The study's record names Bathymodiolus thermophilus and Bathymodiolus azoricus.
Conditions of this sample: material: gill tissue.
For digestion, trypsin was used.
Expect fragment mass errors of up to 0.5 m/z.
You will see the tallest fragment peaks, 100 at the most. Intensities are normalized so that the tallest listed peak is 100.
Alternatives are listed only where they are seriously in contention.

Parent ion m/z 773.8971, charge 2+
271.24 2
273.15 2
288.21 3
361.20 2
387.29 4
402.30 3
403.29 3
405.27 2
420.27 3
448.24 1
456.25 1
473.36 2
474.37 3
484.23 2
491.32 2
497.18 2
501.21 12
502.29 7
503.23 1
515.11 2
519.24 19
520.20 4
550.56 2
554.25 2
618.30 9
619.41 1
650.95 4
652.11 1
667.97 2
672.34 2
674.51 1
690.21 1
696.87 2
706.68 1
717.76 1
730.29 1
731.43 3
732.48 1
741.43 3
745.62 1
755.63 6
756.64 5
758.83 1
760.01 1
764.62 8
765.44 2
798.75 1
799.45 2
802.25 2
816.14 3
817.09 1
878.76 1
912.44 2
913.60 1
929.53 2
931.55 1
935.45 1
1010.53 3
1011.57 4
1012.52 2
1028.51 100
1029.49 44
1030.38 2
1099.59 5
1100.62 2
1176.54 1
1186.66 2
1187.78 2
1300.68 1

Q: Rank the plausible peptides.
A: FVNSAPEAIVNTER
Confidence: very strong, 99%

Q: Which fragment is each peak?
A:
  1028.51 y9
  1029.49 y9 M+1
  519.24 y4 or b5
  501.21 b5-H2O or y4-H2O
  618.30 y5
  764.62 parent-H2O^2
  1099.59 y10
  387.29 y3-H2O
  650.95 y12^2
  731.43 y6
  420.27 a4
  491.32 a5
  912.44 b9-NH3
  1186.66 y11
  1100.62 y10 M+1
  619.41 y5 M+1
  913.60 b9-NH3 M+1
  732.48 y6 M+1

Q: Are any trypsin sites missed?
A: No missed cleavages.

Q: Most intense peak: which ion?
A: The identity of the m/z 1028.51 peak is y9: the last 9 residues (PEAIVNTER), charge 1+.

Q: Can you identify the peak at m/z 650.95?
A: Peak at m/z 650.95, assigned y12^2: the last 12 residues (NSAPEAIVNTER), charge 2+.

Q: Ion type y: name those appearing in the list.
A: y5, y6, y9, y10, y11 and y12.